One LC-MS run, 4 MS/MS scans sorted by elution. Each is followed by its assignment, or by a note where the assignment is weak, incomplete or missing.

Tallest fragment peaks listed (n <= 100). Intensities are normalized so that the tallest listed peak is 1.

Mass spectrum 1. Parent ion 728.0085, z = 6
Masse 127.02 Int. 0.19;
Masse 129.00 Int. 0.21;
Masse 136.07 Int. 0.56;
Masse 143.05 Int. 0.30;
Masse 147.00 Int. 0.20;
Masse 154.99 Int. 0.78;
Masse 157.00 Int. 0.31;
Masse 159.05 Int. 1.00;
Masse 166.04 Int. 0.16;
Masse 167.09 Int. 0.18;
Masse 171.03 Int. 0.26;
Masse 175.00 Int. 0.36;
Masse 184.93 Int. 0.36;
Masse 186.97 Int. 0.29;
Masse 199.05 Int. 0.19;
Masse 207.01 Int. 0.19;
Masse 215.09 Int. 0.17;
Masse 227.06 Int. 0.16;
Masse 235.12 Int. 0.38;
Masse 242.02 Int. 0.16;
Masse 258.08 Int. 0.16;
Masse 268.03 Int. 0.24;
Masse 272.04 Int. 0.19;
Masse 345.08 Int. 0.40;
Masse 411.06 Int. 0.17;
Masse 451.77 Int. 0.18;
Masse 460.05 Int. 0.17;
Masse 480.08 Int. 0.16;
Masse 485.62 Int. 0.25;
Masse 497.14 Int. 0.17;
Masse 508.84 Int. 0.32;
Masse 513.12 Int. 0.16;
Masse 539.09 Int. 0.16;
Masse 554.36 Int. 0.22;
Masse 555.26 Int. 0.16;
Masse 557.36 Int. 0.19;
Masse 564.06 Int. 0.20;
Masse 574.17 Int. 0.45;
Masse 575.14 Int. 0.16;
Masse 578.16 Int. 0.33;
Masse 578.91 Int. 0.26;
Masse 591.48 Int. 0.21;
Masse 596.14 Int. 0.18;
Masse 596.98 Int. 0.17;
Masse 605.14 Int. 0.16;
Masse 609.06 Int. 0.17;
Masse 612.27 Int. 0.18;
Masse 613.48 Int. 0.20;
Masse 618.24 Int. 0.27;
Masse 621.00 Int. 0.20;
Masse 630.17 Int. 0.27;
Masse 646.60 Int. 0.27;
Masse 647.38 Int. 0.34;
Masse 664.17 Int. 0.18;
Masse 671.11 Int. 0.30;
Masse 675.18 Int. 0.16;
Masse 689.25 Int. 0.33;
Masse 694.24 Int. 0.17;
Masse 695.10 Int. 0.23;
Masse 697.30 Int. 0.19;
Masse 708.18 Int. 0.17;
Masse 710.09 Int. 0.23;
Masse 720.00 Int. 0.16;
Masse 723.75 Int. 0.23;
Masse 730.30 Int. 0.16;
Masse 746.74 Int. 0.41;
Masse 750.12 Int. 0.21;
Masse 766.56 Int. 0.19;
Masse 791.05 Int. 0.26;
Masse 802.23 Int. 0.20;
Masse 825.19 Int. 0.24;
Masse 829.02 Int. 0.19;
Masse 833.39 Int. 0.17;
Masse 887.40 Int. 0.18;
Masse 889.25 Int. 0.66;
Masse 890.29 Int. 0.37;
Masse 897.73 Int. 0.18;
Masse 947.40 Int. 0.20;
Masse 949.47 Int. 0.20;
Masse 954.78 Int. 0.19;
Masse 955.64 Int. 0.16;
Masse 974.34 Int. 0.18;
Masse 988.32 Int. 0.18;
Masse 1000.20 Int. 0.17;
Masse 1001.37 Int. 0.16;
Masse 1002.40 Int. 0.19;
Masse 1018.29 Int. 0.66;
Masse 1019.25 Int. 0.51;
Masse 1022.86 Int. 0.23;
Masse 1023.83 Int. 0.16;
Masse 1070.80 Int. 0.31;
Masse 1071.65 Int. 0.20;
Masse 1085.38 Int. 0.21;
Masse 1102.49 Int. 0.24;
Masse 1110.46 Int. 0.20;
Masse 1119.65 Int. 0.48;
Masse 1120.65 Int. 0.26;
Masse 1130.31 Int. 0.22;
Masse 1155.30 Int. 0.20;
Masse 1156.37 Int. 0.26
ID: SVPGITSTPHPM(ox)DHPSAFYSPPHN(deam)GLLTDHHESLDNDVAR
Est. probability: 0.55
Not ruled out: SVP(ox)GITSTPHPMDHPSAFYSPPHN(deam)GLLTDHHESLDNDVAR - 0.10
Measured neutral mass: 4362.007 Da
Matched peaks, taking the likeliest candidate:
136.07 → imm(Y)
157.00 → y1-H2O
159.05 → a2
175.00 → y1
186.97 → b2
345.08 → y3
460.05 → y4
574.17 → y5
575.14 → y5 iso1
578.16 → y10++
689.25 → y6
746.74 → y20+++
802.23 → y7
889.25 → y8
890.29 → y8 iso1
1018.29 → y9
1019.25 → y9 iso1
1119.65 → y20++
1155.30 → y10

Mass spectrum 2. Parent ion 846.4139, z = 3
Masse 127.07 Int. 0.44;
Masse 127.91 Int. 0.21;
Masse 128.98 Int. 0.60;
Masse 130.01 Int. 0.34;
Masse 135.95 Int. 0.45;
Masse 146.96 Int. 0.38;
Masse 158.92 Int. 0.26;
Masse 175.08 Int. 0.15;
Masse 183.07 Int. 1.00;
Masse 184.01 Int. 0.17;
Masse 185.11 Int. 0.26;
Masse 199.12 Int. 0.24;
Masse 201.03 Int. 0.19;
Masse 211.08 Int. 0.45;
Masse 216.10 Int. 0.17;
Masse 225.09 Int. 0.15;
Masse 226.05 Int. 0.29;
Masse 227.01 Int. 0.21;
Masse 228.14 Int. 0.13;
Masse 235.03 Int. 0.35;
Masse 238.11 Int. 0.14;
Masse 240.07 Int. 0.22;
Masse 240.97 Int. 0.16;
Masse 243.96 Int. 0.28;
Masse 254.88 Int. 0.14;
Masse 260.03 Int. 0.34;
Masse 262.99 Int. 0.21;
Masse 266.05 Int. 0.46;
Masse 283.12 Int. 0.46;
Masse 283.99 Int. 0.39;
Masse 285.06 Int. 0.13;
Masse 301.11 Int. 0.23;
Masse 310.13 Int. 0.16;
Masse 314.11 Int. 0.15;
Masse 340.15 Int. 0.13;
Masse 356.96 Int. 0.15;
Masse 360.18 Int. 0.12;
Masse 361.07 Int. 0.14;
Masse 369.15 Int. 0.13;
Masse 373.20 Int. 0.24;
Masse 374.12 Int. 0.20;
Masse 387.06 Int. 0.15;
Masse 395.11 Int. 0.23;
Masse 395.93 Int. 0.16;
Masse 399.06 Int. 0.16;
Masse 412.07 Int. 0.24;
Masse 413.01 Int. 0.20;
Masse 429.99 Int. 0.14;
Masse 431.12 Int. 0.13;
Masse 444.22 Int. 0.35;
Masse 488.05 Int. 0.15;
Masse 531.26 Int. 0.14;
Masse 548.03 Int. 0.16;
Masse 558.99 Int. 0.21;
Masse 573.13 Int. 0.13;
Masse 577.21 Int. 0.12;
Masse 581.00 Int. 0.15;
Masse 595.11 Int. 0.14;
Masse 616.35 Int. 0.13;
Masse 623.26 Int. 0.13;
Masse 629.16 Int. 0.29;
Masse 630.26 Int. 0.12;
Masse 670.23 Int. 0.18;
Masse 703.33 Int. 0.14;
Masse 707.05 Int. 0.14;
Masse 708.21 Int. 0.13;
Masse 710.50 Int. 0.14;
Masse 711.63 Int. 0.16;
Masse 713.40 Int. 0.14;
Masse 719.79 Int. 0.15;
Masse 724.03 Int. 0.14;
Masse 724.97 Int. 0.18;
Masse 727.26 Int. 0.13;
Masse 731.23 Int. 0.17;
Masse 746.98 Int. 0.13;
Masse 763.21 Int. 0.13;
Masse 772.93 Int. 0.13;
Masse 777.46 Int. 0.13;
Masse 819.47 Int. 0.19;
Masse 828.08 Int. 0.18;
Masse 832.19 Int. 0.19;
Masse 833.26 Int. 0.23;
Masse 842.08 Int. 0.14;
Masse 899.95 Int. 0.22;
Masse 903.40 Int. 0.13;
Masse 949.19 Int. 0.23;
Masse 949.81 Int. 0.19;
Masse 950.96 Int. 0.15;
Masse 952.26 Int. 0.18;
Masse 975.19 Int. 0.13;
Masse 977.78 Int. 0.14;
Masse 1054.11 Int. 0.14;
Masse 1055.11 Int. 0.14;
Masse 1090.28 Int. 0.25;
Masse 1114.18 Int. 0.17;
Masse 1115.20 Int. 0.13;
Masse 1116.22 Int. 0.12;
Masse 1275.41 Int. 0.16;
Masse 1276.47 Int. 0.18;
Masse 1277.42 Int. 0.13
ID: EK(carb)EPIVGSTDYGKDEDSAEALLK
Est. probability: 0.90
Not ruled out: none in contention
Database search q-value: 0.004; Protein match: Spectrin alpha chain, non-erythrocytic 1 (SPTAN1, Q13813); Protein positions: 908-930; Species: Homo sapiens; Measured neutral mass: 2536.220 Da
Matched peaks:
128.98 → y1-H2O
135.95 → imm(Y)
146.96 → y1
260.03 → y2
283.12 → b2-H2O
301.11 → b2
373.20 → y3
412.07 → b3-H2O
429.99 → b3
444.22 → y4
573.13 → y5
719.79 → y13++
731.23 → y7
777.46 → y14++
828.08 → y15++
899.95 → y17++
1090.28 → y10
1275.41 → y12

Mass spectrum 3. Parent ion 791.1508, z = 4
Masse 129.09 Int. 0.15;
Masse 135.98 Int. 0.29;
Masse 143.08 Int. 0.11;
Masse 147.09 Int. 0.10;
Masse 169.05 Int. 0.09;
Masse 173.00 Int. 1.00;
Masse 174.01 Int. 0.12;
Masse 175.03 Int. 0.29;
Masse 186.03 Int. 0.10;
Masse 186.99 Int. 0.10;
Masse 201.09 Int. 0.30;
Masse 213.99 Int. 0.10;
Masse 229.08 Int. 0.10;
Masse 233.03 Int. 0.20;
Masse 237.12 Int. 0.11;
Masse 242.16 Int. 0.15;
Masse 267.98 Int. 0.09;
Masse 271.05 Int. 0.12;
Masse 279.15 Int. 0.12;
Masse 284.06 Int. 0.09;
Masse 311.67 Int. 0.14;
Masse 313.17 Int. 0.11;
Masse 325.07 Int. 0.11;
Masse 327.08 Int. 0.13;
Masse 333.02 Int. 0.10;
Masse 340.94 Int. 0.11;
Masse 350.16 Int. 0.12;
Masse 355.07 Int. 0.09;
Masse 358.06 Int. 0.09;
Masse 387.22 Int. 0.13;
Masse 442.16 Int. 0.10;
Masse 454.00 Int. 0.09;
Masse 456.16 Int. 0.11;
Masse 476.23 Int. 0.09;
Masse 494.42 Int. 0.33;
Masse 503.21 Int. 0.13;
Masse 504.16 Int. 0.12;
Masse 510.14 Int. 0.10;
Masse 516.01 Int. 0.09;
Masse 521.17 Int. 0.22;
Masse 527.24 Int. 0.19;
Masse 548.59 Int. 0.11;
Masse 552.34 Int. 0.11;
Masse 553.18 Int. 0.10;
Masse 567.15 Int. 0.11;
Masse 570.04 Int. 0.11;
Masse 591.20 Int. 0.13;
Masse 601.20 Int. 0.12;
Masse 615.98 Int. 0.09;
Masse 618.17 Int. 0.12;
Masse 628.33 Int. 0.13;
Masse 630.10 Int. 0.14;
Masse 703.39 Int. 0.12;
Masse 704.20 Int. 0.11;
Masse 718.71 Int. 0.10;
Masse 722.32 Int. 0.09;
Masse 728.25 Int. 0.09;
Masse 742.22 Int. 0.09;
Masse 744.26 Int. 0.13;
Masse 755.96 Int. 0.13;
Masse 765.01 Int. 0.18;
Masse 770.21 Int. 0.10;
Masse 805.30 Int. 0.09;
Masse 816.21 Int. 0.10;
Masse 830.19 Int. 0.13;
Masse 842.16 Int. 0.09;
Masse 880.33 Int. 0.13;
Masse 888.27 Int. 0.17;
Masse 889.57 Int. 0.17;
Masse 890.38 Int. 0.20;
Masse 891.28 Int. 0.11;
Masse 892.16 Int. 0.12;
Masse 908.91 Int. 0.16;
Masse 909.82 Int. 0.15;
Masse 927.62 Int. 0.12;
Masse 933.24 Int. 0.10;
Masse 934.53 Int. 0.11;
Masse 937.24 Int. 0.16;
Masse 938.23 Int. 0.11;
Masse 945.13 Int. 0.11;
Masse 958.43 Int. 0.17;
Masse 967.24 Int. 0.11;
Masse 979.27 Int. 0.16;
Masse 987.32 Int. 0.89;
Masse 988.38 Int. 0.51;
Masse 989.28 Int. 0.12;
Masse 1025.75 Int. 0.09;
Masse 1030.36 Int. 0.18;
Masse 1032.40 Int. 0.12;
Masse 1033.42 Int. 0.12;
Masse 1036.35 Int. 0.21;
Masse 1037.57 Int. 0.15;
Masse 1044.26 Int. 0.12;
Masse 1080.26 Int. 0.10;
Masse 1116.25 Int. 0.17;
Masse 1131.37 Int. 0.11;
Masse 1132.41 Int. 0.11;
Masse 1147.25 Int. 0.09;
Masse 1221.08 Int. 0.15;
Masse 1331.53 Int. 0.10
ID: SLGN(deam)VIHPDVVVNGGQDQSKEPPYGADVLR
Est. probability: 0.50
Not ruled out: SLGNVIHPDVVVN(deam)GGQDQSKEPPYGADVLR - 0.45
Protein match: Isoleucine--tRNA ligase, mitochondrial (IARS2, Q9NSE4); Protein positions: 668-697; Species: Homo sapiens; Measured neutral mass: 3160.574 Da
Matched peaks, taking the likeliest candidate:
135.98 → imm(Y)
173.00 → a2
175.03 → y1
201.09 → b2
271.05 → y2-NH3
355.07 → b4-H2O
387.22 → y3
494.42 → y9++
722.32 → b7
880.33 → y16++
890.38 → y8
891.28 → y8 iso1
908.91 → y17++
987.32 → y9
988.38 → y9 iso1
1331.53 → y12

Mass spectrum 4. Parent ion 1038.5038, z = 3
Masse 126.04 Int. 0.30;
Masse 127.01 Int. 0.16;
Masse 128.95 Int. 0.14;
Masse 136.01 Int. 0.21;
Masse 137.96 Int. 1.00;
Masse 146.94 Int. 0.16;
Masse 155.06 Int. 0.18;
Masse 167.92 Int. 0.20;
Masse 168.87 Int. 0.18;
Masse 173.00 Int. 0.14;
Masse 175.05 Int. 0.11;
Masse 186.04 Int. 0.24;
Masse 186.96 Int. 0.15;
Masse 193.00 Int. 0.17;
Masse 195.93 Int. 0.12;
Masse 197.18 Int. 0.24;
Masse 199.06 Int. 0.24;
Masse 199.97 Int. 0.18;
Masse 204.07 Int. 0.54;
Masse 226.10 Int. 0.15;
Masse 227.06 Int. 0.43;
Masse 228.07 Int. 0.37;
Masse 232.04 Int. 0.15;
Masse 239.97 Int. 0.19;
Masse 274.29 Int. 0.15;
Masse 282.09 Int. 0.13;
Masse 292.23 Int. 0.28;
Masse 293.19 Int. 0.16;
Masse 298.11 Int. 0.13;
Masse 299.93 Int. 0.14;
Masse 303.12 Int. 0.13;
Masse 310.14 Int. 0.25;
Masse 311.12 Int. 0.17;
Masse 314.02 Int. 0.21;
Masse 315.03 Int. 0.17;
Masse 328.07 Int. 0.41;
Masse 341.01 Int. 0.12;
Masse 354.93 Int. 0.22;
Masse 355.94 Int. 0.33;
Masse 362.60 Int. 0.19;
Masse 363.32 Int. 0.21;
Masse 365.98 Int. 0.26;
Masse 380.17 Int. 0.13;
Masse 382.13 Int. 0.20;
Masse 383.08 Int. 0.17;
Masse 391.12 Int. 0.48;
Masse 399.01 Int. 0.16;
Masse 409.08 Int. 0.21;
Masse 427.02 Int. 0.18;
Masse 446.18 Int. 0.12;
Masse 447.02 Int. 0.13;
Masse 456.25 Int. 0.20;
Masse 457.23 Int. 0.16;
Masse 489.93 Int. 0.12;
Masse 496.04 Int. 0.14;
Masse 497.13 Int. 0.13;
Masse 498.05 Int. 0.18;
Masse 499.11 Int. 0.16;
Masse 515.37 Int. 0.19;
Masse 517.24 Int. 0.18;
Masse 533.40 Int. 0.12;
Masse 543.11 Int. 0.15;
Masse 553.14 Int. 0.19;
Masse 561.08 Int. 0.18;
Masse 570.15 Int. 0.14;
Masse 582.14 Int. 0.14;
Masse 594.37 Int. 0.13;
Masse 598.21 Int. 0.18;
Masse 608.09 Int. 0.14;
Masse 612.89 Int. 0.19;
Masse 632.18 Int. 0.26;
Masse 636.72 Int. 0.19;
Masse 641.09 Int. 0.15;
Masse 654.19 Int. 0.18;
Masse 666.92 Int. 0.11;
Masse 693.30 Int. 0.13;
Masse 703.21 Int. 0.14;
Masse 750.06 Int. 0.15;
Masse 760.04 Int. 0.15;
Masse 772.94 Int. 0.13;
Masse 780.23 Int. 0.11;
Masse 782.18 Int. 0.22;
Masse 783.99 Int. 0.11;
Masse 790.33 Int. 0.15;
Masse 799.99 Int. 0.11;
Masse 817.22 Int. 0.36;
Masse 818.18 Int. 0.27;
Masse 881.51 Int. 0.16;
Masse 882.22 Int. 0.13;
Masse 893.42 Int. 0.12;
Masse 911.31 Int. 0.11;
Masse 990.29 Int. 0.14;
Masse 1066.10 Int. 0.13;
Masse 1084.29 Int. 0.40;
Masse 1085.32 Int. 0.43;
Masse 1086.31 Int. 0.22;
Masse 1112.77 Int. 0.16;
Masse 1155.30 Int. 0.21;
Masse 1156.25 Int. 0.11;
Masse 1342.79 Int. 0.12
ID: VAGYVPETVPEETGPEAGSSAPGIGGAAEEVGK with an M+1 precursor
Est. probability: 0.90
Not ruled out: none in contention
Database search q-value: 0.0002; Protein match: FYVE, RhoGEF and PH domain-containing protein 5 (FGD5, Q6ZNL6); Protein positions: 489-521; Species: Homo sapiens; Measured neutral mass: 3112.490 Da (M+1 peak)
Matched peaks:
128.95 → y1-H2O
136.01 → imm(Y)
146.94 → y1
204.07 → y2
303.12 → y3
391.12 → b4
543.11 → y5-H2O or y12++
561.08 → y5
632.18 → y6
703.21 → y7
760.04 → y8
817.22 → y9 or b8
1084.29 → y12
1155.30 → y13
1156.25 → y13 iso1

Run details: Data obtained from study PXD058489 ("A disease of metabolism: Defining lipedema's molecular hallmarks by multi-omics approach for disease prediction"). Biological source: Homo sapiens. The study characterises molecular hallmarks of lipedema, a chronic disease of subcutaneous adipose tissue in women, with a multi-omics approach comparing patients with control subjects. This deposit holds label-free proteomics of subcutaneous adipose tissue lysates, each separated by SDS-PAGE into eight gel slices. Conditions of this sample: run type: fraction series; material: subcutaneous adipose tissue; fraction: gel slice 1. Cleaved with trypsin. Instrument of acquisition: Orbitrap Fusion Lumos. Fragment tolerance: 0.5 m/z.